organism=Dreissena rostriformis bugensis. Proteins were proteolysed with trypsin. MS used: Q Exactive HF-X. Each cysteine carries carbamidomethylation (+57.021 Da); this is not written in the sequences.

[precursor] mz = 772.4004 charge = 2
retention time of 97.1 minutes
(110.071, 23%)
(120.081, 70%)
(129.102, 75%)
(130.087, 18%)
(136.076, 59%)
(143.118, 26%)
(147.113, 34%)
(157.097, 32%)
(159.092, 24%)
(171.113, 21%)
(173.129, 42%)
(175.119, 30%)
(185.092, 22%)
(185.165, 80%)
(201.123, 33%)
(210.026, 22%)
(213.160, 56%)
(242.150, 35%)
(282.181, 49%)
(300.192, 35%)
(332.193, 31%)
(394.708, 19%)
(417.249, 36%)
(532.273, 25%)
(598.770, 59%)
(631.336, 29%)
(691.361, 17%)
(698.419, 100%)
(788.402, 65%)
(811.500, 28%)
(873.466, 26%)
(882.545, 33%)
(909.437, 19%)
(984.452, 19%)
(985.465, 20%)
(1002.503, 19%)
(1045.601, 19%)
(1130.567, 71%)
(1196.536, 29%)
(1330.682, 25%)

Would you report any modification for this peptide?
No modifications to list.

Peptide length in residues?
15 amino acid residues.

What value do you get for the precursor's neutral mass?
Take the m/z, subtract 1.00728, multiply what remains by 2, and you get 1542.786 Da.

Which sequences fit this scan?
SPGPCYALPGLVGQK
Assignment confidence: confident, 99%

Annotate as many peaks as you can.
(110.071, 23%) none
(120.081, 70%) none
(129.102, 75%) y1-H2O
(130.087, 18%) y1-NH3
(136.076, 59%) Imm-Y
(143.118, 26%) none
(147.113, 34%) y1
(157.097, 32%) a2
(159.092, 24%) none
(171.113, 21%) none
(173.129, 42%) none
(175.119, 30%) none
(185.092, 22%) b2
(185.165, 80%) none
(201.123, 33%) none
(210.026, 22%) none
(213.160, 56%) none
(242.150, 35%) none
(282.181, 49%) internal-ALP
(300.192, 35%) none
(332.193, 31%) y3
(394.708, 19%) none
(417.249, 36%) none
(532.273, 25%) none
(598.770, 59%) none
(631.336, 29%) none
(691.361, 17%) none
(698.419, 100%) y7
(788.402, 65%) none
(811.500, 28%) y8
(873.466, 26%) none
(882.545, 33%) y9
(909.437, 19%) none
(984.452, 19%) none
(985.465, 20%) none
(1002.503, 19%) none
(1045.601, 19%) y10
(1130.567, 71%) none
(1196.536, 29%) none
(1330.682, 25%) none

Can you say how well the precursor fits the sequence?
From the calculated m/z, 772.4005, an error of -0.1 ppm follows.